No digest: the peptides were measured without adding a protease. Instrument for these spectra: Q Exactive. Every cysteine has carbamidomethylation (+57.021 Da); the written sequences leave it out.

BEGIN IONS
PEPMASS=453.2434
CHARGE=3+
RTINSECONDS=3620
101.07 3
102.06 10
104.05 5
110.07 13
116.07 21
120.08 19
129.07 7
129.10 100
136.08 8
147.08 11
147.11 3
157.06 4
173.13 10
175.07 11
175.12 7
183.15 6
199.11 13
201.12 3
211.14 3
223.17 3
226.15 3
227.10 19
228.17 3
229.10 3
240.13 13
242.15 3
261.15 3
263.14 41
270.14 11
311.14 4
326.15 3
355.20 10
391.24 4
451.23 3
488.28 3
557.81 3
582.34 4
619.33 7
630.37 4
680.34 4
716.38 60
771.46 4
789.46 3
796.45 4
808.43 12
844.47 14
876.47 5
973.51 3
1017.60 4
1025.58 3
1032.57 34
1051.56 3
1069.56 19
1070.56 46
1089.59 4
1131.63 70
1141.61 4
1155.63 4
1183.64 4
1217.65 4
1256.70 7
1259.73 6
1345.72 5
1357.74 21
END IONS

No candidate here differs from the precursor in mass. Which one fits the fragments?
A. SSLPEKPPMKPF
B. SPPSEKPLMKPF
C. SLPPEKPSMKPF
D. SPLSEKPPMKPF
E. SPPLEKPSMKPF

The answer is A. The number of matched b and y ions is 9 for A, 2 for B, 3 for C, 6 for D and 2 for E.

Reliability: confident, 99%
Marked peaks:
imm E: 102.06
imm M: 104.05
imm F: 120.08
a_2: 147.08
b_2-H2O: 157.06
b_2: 175.07
y_2: 263.14
b_3-H2O: 270.14
int. PPM: 326.15
int. PEK: 355.20
y_3: 391.24
y_5: 619.33
int. PEKPPM: 680.34
y_6: 716.38
y_7: 844.47
y_8: 973.51
y_9: 1070.56
y_10: 1183.64